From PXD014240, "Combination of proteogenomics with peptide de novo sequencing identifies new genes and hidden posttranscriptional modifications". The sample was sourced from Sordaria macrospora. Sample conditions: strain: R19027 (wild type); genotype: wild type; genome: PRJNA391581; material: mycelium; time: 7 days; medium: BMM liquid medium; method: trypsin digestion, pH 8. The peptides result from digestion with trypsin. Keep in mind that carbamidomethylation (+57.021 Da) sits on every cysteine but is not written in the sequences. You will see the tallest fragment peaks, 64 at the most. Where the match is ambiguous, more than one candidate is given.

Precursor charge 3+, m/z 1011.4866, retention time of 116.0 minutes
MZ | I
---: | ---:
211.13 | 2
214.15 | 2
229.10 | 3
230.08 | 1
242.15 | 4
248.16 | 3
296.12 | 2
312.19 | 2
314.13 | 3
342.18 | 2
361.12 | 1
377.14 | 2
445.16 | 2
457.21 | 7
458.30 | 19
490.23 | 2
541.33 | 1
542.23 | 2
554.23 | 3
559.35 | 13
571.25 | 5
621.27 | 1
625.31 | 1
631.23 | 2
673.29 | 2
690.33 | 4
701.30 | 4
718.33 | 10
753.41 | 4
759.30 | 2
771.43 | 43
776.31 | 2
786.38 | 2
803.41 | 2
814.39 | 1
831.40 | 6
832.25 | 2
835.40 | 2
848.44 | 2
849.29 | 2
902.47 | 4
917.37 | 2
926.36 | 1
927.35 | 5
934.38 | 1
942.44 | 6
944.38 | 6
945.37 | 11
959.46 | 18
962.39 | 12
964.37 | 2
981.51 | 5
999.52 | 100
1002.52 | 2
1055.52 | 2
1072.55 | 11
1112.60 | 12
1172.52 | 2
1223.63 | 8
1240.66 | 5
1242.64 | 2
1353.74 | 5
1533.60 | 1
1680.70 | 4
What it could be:
1. GESGANDSMIPLMDNFLQIPMPDTPLTK [90%]
Modified residues: none | Mass error: +1.3 ppm | Cleavages seen: 12 of 27 | Taxon: Sordaria macrospora | Precursor neutral mass: 3031.438 Da | Residues whose order the peaks leave open: G1-D7, S8-I10, P11-L12, M13-F16, P22-D23, P25-L26, T27-K28
Assigned peaks:
m/z 999.52: y(9)
m/z 771.43: y(7)
m/z 458.30: y(4)
m/z 559.35: y(5)
m/z 962.39: b(10)
m/z 1112.60: y(10)
m/z 945.37: b(10)-NH3
m/z 718.33: PLMDNF internal
m/z 1223.63: y(11)-NH3
m/z 457.21: PLMD internal
m/z 944.38: b(10)-H2O
m/z 571.25: PLMDN internal
m/z 1353.74: y(12)
m/z 1240.66: y(11)
m/z 981.51: y(9)-H2O
m/z 242.15: LQ internal
m/z 753.41: y(7)-H2O
m/z 902.47: y(8)
m/z 314.13: PDT internal
m/z 229.10: PM internal
m/z 248.16: y(2)
m/z 377.14: DNF internal
m/z 631.23: b(7)
m/z 1172.52: b(12)
m/z 214.15: LQ-CO internal
m/z 312.19: TPL internal
m/z 490.23: DNFL internal
m/z 342.18: MIP internal
m/z 296.12: PDT-H2O internal
m/z 542.23: PMPDT internal
m/z 541.33: y(5)-H2O
m/z 361.12: MDN internal
m/z 230.08: ND internal